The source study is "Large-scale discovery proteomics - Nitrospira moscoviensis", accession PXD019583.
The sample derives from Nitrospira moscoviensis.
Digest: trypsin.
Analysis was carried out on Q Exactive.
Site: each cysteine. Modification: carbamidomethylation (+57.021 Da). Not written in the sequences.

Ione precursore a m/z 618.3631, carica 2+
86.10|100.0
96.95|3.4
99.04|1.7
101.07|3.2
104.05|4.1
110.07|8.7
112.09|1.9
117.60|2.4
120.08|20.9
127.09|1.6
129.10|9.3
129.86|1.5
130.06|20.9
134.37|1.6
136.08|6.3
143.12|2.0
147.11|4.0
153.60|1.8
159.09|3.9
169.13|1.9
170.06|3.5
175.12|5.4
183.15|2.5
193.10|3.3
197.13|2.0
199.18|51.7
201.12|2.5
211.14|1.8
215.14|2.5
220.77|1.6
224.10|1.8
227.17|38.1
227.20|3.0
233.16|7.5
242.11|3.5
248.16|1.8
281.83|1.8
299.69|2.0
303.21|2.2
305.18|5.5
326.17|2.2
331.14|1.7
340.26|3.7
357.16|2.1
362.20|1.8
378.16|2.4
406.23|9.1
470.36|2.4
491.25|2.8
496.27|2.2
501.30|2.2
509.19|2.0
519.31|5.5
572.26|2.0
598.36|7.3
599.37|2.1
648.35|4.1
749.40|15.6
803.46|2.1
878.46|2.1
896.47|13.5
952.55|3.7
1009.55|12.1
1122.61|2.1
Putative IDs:
* LLLFTELTGTK [almost certain]
PTMs: none
Calculated mass: 1234.7173 Da
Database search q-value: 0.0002
Precursor neutral mass: 1234.712 Da
Residues the ladder does not order: none
Fragment assignments:
86.10|100.0 <imm. L/I>
96.95|3.4 <n/a>
99.04|1.7 <n/a>
101.07|3.2 <n/a>
104.05|4.1 <n/a>
110.07|8.7 <n/a>
112.09|1.9 <n/a>
117.60|2.4 <n/a>
120.08|20.9 <imm. F>
127.09|1.6 <n/a>
129.10|9.3 <y_1-18>
129.86|1.5 <n/a>
130.06|20.9 <n/a>
134.37|1.6 <n/a>
136.08|6.3 <n/a>
143.12|2.0 <n/a>
147.11|4.0 <y_1>
153.60|1.8 <n/a>
159.09|3.9 <n/a>
169.13|1.9 <n/a>
170.06|3.5 <n/a>
175.12|5.4 <n/a>
183.15|2.5 <n/a>
193.10|3.3 <n/a>
197.13|2.0 <n/a>
199.18|51.7 <a_2>
201.12|2.5 <n/a>
211.14|1.8 <n/a>
215.14|2.5 <int. LT>
220.77|1.6 <n/a>
224.10|1.8 <n/a>
227.17|38.1 <b_2>
227.20|3.0 <n/a>
233.16|7.5 <n/a>
242.11|3.5 <n/a>
248.16|1.8 <y_2>
281.83|1.8 <n/a>
299.69|2.0 <n/a>
303.21|2.2 <n/a>
305.18|5.5 <y_3>
326.17|2.2 <n/a>
331.14|1.7 <n/a>
340.26|3.7 <b_3>
357.16|2.1 <n/a>
362.20|1.8 <int. LFT>
378.16|2.4 <int. FTE>
406.23|9.1 <y_4>
470.36|2.4 <n/a>
491.25|2.8 <int. LFTE>
496.27|2.2 <y_9-18(2+)>
501.30|2.2 <y_5-18>
509.19|2.0 <n/a>
519.31|5.5 <y_5>
572.26|2.0 <n/a>
598.36|7.3 <n/a>
599.37|2.1 <n/a>
648.35|4.1 <y_6>
749.40|15.6 <y_7>
803.46|2.1 <n/a>
878.46|2.1 <y_8-18>
896.47|13.5 <y_8>
952.55|3.7 <n/a>
1009.55|12.1 <y_9>
1122.61|2.1 <n/a>